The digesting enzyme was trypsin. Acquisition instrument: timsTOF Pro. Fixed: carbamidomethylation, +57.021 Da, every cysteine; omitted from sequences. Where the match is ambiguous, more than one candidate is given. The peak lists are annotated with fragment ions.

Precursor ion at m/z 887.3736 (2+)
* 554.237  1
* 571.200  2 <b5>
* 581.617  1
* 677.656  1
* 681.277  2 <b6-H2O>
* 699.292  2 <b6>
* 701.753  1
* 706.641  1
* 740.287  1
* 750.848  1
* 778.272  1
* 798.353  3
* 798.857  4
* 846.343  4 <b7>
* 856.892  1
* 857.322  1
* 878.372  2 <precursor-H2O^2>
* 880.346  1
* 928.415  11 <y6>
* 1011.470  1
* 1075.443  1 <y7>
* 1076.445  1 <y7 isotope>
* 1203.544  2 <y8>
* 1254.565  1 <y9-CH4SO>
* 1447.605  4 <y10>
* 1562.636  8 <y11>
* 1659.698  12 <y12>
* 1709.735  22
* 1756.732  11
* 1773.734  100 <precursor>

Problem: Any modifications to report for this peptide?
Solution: Yes, oxidation on M7.

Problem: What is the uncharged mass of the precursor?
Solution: 1772.733 Da, obtained as 2 × (m/z − 1.00728).

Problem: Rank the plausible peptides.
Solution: NPDEDKM[Oxidation]PWCFYR
Probability correct: 99%

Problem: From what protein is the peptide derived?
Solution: trypsin (habp2, A0A8D0D7H9, Sander lucioperca), residues 275 to 287.

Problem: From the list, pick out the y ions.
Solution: y6, y7, y8, y10, y11 and y12.